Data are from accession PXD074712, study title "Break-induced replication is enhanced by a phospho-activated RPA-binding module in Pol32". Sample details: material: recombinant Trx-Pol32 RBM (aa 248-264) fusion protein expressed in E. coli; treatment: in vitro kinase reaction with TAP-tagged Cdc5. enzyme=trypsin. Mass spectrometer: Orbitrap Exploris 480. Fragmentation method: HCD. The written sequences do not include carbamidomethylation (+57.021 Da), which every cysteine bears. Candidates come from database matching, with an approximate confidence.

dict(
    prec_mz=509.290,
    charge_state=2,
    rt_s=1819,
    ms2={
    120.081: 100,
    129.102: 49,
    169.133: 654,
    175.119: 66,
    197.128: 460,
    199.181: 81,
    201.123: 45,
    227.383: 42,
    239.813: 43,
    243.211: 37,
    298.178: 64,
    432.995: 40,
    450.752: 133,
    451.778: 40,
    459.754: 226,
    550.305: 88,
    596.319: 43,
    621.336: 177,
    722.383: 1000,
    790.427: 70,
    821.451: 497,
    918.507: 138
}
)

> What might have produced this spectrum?
VPVTAEFVR
How sure: very high, 99%

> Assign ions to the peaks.
175.119 y1, 621.336 y5, 722.383 y6, 821.451 y7, 918.507 y8, 459.754 y8++, 197.128 b2, 450.752 y8-H2O++, 169.133 a2, 201.123 internal-VT, 298.178 internal-PVT, 120.081 Imm-F

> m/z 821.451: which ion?
The peak at m/z 821.451 belongs to y7, i.e. the last 7 residues (VTAEFVR), charge 1+.

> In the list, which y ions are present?
y1, y5, y6, y7 and y8.

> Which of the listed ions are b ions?
b2.

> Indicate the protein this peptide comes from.
Multifunctional protein URA2 (URA2, P07259, Saccharomyces cerevisiae), residues 498 to 506.